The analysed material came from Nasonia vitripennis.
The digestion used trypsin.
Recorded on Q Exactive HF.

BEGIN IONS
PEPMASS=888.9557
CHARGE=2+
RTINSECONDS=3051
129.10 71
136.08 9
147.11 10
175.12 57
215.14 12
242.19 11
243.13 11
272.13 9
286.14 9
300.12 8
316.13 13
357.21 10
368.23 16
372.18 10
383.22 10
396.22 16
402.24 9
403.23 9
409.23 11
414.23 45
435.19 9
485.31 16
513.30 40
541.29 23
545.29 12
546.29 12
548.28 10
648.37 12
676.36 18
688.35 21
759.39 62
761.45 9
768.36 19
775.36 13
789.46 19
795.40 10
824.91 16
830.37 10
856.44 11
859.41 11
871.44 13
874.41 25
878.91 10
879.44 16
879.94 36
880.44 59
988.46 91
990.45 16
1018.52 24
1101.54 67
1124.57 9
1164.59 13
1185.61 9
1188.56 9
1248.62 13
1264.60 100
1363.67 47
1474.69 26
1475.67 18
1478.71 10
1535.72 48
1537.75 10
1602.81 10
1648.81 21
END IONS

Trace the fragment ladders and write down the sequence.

The precursor has m/z 888.9557 and charge 2+, which gives a neutral mass of 1775.897 Da.

y-ion ladder, read starting at the C-terminus, from H2O plus a proton (19.018):
y1 175.12: +156.10 = R
y3 383.22: +208.10 = maybe A + H; order not shown
y5 541.29: +158.07 = maybe A + S, or G + T; order not shown
y6 688.35: +147.06 = F
y7 759.39: +71.04 = A
y8 874.41: +115.02 = D
y9 988.46: +114.05 = N
y10 1101.54: +113.08 = L/I
y11 1264.60: +163.06 = Y
y12 1363.67: +99.07 = V
y13 1478.71: +115.04 = D
y14 1535.72: +57.01 = G
y15 1648.81: +113.09 = L/I
Gap between the last y ion and the whole peptide (MH+): 128.09 = K

b ladder as read from the N-terminus, with a proton (1.007) as the base:
b2 242.19: +241.18 = maybe K + L/I; order not shown
b4 414.23: +172.04 = maybe D + G; order not shown
b5 513.30: +99.07 = V
b6 676.36: +163.06 = Y
b7 789.46: +113.10 = L/I
b9 1018.52: +229.06 = maybe D + N; order not shown
b? 1602.81: +584.29 = a gap that this step does not resolve
From the final b ion to the full peptide (MH+, water subtracted): 156.08 = R

So far the sequence reads KLGDVYLNDAF[gap 158.07][gap 208.10]R, with masses in place of the unread parts. I and L are not distinguished.

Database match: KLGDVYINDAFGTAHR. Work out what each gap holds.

158.07 = GT (calculated 158.069)
208.10 = AH (calculated 208.096)
Its calculated mass is 1775.895 Da, and the precursor gives 1775.897.

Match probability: 0.99
Peak assignments: y1+ = 175.12, y3+ = 383.22, y5+ = 541.29, y6+ = 688.35, y7+ = 759.39, y8+ = 874.41, y9+ = 988.46, y10+ = 1101.54, y11+ = 1264.60, y12+ = 1363.67, y13+ = 1478.71, y14+ = 1535.72, y14++ = 768.36, y15+ = 1648.81, y15++ = 824.91, b2+ = 242.19, b4+ = 414.23, b5+ = 513.30, b6+ = 676.36, b7+ = 789.46, b9+ = 1018.52, b10++ = 545.29, b15+ = 1602.81, b4-H2O+ = 396.22, a6+ = 648.37, a7+ = 761.45, p-H2O++ = 879.94, p-NH3++ = 880.44, internal GDV = 272.13, internal LGD = 286.14, immonium Y = 136.08